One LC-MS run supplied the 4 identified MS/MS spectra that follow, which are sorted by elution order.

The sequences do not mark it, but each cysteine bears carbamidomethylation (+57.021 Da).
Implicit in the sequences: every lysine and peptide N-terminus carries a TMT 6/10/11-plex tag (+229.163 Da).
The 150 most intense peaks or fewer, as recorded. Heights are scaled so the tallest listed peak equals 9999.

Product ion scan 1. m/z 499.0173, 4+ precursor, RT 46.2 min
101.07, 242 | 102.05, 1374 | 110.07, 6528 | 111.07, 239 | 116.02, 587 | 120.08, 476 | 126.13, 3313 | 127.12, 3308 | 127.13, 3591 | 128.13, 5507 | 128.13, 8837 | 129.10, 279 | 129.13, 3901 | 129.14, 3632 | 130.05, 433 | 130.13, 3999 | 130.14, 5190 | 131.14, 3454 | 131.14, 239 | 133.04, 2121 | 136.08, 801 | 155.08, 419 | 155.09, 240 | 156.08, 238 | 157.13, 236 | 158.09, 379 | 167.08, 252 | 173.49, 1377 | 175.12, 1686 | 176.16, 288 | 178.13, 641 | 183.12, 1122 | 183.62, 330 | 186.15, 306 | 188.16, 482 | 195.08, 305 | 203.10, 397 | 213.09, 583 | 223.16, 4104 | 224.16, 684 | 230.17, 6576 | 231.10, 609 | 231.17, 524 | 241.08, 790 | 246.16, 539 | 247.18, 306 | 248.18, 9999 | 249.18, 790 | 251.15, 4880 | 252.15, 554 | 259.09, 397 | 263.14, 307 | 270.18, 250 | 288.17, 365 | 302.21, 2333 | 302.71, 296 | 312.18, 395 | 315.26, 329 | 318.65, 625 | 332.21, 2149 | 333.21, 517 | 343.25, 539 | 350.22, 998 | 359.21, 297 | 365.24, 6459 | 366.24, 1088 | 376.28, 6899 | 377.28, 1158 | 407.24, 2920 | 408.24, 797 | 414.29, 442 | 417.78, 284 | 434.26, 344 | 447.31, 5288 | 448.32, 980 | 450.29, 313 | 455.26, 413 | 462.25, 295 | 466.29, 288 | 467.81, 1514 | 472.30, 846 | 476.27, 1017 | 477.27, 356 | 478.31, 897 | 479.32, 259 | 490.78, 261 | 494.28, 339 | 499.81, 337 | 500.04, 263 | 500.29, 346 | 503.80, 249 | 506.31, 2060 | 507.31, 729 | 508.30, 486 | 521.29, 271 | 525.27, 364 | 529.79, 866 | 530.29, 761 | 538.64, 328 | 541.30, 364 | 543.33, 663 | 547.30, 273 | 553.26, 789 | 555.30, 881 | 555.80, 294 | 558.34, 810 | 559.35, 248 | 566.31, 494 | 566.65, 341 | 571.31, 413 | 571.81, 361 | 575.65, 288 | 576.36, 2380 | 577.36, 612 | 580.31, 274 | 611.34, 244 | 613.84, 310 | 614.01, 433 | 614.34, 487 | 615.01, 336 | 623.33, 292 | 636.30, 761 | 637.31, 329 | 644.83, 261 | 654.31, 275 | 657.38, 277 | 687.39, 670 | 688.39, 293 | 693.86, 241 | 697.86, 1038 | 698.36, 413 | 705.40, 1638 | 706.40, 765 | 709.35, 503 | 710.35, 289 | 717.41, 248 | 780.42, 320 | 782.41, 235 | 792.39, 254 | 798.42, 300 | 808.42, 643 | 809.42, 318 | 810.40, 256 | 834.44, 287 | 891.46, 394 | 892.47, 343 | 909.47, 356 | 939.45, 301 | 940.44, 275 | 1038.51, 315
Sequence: HLVGVCYTEEEAK
P(correct): 0.99
Chemical formula: C82[13C]8H143N19[15N]2O27S; Precursor error: +0.4 ppm; Neutral mass: 1992.040 Da
Assignments: 102.05 (immonium E); 110.07 (immonium H); 111.07 (immonium H isotope); 126.13 (reporter); 127.12 (reporter); 127.13 (reporter); 128.13 (reporter); 128.13 (reporter); 129.13 (reporter); 129.14 (reporter); 130.13 (reporter); 130.14 (reporter); 131.14 (reporter); 131.14 (reporter); 133.04 (immonium C(cam)); 136.08 (immonium Y); 230.17 (intact tag); 231.17 (intact tag isotope); 270.18 (int LVG); 376.28 (y1); 377.28 (y1 isotope); 447.31 (y2); 448.32 (y2 isotope); 529.79 (b7++); 530.29 (b7++ isotope); 558.34 (y3-H2O); 559.35 (y3-H2O isotope); 571.31 (b8-H2O++); 571.81 (b8-H2O++ isotope); 576.36 (y3); 577.36 (y3 isotope); 580.31 (b8++); 644.83 (b9++); 687.39 (y4-H2O); 688.39 (y4-H2O isotope); 705.40 (y4); 706.40 (y4 isotope); 709.35 (b10++); 834.44 (y5)

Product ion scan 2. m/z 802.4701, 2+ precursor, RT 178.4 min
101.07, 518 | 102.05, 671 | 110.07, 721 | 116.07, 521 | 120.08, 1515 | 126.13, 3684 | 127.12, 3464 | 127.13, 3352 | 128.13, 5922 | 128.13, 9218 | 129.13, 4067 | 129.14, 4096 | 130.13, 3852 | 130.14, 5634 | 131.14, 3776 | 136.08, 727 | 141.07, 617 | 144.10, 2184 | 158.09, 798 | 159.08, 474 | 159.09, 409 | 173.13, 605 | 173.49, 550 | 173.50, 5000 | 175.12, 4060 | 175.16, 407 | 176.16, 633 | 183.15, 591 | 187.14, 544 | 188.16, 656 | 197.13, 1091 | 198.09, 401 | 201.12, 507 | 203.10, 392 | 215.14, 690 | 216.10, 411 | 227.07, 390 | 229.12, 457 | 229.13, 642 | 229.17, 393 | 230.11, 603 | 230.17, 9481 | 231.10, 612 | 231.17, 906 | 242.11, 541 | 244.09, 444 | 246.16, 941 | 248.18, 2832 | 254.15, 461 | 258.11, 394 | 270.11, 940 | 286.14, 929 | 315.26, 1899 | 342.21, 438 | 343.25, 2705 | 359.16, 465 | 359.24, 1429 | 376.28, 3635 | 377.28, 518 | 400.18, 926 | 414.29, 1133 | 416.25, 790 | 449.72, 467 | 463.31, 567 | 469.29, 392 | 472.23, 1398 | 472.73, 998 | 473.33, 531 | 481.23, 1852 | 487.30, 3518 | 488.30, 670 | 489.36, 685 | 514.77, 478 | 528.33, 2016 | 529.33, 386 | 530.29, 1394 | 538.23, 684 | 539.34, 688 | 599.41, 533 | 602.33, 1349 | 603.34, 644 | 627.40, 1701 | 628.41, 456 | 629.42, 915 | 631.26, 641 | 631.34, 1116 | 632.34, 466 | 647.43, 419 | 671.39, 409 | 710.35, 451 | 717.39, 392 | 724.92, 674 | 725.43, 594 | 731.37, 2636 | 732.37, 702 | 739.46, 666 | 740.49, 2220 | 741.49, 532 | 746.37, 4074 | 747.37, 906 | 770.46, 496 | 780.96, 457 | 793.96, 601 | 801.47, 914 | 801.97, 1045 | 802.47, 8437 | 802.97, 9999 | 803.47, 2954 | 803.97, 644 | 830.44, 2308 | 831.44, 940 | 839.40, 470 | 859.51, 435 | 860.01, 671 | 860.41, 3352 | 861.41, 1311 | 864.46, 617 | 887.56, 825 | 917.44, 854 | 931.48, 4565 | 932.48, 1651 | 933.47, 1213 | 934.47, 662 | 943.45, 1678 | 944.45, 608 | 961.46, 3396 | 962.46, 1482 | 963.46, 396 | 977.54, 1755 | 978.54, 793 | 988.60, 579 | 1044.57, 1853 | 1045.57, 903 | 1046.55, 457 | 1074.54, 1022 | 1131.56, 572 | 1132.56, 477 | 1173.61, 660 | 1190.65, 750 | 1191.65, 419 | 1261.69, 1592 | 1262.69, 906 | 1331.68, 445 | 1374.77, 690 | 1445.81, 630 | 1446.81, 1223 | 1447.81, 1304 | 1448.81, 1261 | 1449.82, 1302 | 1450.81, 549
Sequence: LANVLFTQELAR
P(correct): 0.99
Chemical formula: C70[13C]4H123N18[15N]O20; Precursor error: -2.5 ppm; Neutral mass: 1602.926 Da
Assignments: 101.07 (immonium Q); 102.05 (immonium E); 120.08 (immonium F); 126.13 (reporter); 127.12 (reporter); 127.13 (reporter); 128.13 (reporter); 128.13 (reporter); 129.13 (reporter); 129.14 (reporter); 130.13 (reporter); 130.14 (reporter); 131.14 (reporter); 158.09 (y1-NH3); 175.12 (y1); 229.13 (y2-NH3); 230.17 (intact tag); 231.17 (intact tag isotope); 246.16 (y2); 315.26 (a1); 342.21 (y3-NH3); 343.25 (b1); 359.16 (int TQE); 359.24 (y3); 414.29 (b2); 528.33 (b3); 529.33 (b3 isotope); 530.29 (y9-NH3++); 599.41 (a4); 627.40 (b4); 628.41 (b4 isotope); 717.39 (y6); 740.49 (b5); 741.49 (b5 isotope); 793.96 (prec-NH3++); 802.47 (prec++); 802.97 (prec++ isotope); 803.47 (prec++ 2nd isotope); 803.97 (prec++ 3rd isotope); 864.46 (y7); 887.56 (b6); 977.54 (y8); 978.54 (y8 isotope); 988.60 (b7); 1190.65 (y10); 1191.65 (y10 isotope); 1261.69 (y11); 1262.69 (y11 isotope)
Probable co-eluting peptide: WNTDNTLGTEITVEDQLAR/3 at m/z 802.41, with 487.30 (y4); 602.33 (y5); 631.34 (b3); 731.37 (y6); 746.37 (b4); 830.44 (y7); 860.41 (b5); 931.48 (y8); 961.46 (b6); 1044.57 (y9); 1074.54 (b7); 1131.56 (b8); 1173.61 (y10); 1331.68 (y12)

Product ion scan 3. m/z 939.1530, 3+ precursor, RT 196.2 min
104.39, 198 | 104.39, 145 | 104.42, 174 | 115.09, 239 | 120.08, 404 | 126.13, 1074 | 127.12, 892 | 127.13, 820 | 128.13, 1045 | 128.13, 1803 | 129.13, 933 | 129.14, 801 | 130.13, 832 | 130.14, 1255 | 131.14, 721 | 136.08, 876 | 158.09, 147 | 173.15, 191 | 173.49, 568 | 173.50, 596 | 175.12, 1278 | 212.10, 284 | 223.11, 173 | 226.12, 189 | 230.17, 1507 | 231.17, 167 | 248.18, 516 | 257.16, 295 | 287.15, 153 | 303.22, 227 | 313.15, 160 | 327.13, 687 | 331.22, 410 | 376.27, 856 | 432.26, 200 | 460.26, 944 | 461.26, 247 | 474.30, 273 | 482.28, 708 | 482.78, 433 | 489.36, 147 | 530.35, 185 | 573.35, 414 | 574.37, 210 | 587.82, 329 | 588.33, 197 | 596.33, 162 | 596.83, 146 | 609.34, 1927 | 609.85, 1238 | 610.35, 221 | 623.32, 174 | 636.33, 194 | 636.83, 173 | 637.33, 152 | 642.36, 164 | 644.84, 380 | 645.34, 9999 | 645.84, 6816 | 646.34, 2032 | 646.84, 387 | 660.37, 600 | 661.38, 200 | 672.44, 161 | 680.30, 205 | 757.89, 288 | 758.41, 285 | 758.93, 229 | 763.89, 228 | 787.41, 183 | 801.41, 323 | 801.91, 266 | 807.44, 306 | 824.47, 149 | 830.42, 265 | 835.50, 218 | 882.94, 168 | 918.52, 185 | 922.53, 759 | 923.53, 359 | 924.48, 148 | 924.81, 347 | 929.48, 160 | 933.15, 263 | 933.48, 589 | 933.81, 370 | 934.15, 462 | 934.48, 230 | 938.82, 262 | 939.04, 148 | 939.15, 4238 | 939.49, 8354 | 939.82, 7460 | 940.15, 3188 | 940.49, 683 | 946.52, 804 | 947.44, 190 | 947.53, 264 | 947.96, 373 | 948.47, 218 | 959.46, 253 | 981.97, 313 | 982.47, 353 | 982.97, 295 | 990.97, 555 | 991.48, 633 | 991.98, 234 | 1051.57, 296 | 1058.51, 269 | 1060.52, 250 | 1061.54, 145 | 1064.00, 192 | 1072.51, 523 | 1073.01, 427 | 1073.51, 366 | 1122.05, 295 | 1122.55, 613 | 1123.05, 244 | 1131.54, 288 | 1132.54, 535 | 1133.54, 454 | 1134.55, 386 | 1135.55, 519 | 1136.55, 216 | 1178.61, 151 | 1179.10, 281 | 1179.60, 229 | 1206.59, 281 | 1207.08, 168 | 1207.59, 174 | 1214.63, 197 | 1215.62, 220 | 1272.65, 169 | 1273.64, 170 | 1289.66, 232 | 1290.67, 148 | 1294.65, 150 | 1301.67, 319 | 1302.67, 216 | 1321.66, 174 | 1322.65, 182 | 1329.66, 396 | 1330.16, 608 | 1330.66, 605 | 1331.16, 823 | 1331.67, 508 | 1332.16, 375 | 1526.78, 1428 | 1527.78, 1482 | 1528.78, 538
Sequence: TEISFRPNDPQSYESYVVSIVR
P(correct): 0.99
Chemical formula: C123[13C]4H196N31[15N]O40; Precursor error: -0.7 ppm; Neutral mass: 2814.437 Da
Assignments: 120.08 (immonium F); 126.13 (reporter); 127.12 (reporter); 127.13 (reporter); 128.13 (reporter); 128.13 (reporter); 129.13 (reporter); 129.14 (reporter); 130.13 (reporter); 130.14 (reporter); 131.14 (reporter); 136.08 (immonium Y); 158.09 (y1-NH3); 175.12 (y1); 212.10 (int PN); 226.12 (int PQ); 230.17 (intact tag); 231.17 (intact tag isotope); 257.16 (y2-NH3); 303.22 (a1); 313.15 (int PQS); 327.13 (int PND); 331.22 (b1); 432.26 (a2); 460.26 (b2); 461.26 (b2 isotope); 474.30 (y4); 482.28 (b6++); 482.78 (b6++ isotope); 573.35 (b3); 587.82 (b8++); 588.33 (b8++ isotope); 636.33 (b9-H2O++); 636.83 (b9-H2O++ isotope); 637.33 (b9-H2O++ 2nd isotope); 642.36 (b4-H2O); 645.34 (b9++); 645.84 (b9++ isotope); 646.34 (b9++ 2nd isotope); 646.84 (b9++ 3rd isotope); 660.37 (b4); 661.38 (b4 isotope); 672.44 (y6); 757.89 (b11++); 763.89 (y13++); 801.41 (b12++); 801.91 (b12++ isotope); 807.44 (b5); 835.50 (y7); 882.94 (b13++); 922.53 (y8); 923.53 (y8 isotope); 933.15 (prec-H2O+++); 933.48 (prec-NH3+++); 933.81 (prec-NH3+++ isotope); 934.15 (prec-NH3+++ 2nd isotope); 934.48 (prec-NH3+++ 3rd isotope); 939.15 (prec+++); 939.49 (prec+++ isotope); 939.82 (prec+++ 2nd isotope); 940.15 (prec+++ 3rd isotope); 946.52 (b6-NH3); 947.53 (b6-NH3 isotope); 981.97 (b15-H2O++); 982.47 (b15-H2O++ isotope); 982.97 (b15-H2O++ 2nd isotope); 990.97 (b15++); 991.48 (b15++ isotope); 991.98 (b15++ 2nd isotope); 1051.57 (y9); 1064.00 (b16-NH3++); 1072.51 (b16++); 1073.01 (b16++ isotope); 1073.51 (b16++ 2nd isotope); 1122.05 (b17++); 1122.55 (b17++ isotope); 1123.05 (b17++ 2nd isotope); 1178.61 (y20++); 1206.59 (b19-NH3++); 1207.08 (b19-NH3++ isotope); 1207.59 (b19-NH3++ 2nd isotope); 1214.63 (y10); 1215.62 (y10 isotope); 1289.66 (b9); 1290.67 (b9 isotope); 1301.67 (y11); 1302.67 (y11 isotope); 1526.78 (y13); 1527.78 (y13 isotope); 1528.78 (y13 2nd isotope)

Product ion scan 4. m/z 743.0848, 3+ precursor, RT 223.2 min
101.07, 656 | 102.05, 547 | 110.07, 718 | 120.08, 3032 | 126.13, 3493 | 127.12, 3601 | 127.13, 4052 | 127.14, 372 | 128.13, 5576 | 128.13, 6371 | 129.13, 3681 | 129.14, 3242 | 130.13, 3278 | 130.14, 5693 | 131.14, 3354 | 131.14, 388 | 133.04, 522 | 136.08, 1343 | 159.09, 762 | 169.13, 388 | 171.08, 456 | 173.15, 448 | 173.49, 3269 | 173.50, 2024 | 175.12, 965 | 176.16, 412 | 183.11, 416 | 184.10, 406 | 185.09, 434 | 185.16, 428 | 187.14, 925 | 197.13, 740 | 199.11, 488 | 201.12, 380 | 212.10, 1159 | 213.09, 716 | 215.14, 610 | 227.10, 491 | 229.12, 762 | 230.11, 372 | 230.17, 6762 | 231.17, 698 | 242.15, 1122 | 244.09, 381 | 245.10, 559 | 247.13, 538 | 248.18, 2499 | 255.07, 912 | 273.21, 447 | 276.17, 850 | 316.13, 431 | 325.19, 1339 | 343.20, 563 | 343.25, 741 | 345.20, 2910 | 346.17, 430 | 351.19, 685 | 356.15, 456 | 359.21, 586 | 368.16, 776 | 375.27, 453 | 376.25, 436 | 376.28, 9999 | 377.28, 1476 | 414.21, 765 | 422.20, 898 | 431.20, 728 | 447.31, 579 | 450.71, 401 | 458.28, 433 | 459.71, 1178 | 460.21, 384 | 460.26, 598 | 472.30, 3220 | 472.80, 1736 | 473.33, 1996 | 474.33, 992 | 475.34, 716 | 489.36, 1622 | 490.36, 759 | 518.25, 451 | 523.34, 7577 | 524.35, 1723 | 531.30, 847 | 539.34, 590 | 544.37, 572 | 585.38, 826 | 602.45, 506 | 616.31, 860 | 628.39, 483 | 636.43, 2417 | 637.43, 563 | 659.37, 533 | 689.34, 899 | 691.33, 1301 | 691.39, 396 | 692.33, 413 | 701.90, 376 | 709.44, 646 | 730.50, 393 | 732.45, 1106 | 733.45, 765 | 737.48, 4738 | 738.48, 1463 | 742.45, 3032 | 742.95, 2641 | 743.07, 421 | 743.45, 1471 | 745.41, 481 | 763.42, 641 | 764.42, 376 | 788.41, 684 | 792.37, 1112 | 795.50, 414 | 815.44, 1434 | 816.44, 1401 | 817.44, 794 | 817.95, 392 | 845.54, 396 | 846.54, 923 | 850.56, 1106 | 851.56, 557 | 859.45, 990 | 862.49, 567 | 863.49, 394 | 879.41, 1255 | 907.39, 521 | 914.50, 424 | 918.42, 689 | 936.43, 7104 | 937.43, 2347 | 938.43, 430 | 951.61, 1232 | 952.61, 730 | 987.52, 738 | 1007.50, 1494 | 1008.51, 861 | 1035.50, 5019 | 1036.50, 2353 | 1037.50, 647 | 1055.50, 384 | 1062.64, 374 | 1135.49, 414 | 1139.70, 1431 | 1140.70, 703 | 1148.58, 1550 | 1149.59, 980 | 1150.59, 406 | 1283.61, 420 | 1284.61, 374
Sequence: ETACTSGVLQTLTLFK
P(correct): 0.99
Chemical formula: C93[13C]8H169N21[15N]2O30S; Precursor error: -0.4 ppm; Neutral mass: 2226.233 Da
Assignments: 101.07 (immonium Q); 102.05 (immonium E); 120.08 (immonium F); 126.13 (reporter); 127.12 (reporter); 127.13 (reporter); 127.14 (reporter); 128.13 (reporter); 128.13 (reporter); 129.13 (reporter); 129.14 (reporter); 130.13 (reporter); 130.14 (reporter); 131.14 (reporter); 131.14 (reporter); 133.04 (immonium C(cam)); 187.14 (int TL-CO); 197.13 (int TL-H2O); 212.10 (int QT-H2O); 215.14 (int TL); 230.11 (int QT); 230.17 (intact tag); 231.17 (intact tag isotope); 242.15 (int LQ); 325.19 (int LQT-H2O); 343.20 (int LQT); 359.21 (b1); 376.28 (y1); 377.28 (y1 isotope); 460.26 (b2); 523.34 (y2); 524.35 (y2 isotope); 531.30 (b3); 636.43 (y3); 637.43 (y3 isotope); 691.33 (b4); 692.33 (b4 isotope); 737.48 (y4); 738.48 (y4 isotope); 792.37 (b5); 850.56 (y5); 851.56 (y5 isotope); 879.41 (b6); 918.42 (b7-H2O); 936.43 (b7); 937.43 (b7 isotope); 938.43 (b7 2nd isotope); 951.61 (y6); 952.61 (y6 isotope); 1007.50 (a8); 1008.51 (a8 isotope); 1035.50 (b8); 1036.50 (b8 isotope); 1037.50 (b8 2nd isotope); 1062.64 (y7-NH3); 1148.58 (b9); 1149.59 (b9 isotope); 1150.59 (b9 2nd isotope)

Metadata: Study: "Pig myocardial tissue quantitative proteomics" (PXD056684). Sample: Sus scrofa domesticus. Myocardial proteins were digested with trypsin on 30K filters and labelled with TMT10plex. Peptides were separated on a 50 cm C18 nano-column with a 300 min gradient and analysed on an Orbitrap Fusion by DDA with HCD fragmentation. Sample details: strain: Large White; material: myocardial tissue. The peptides result from digestion with trypsin. Acquired on Orbitrap Fusion with HCD.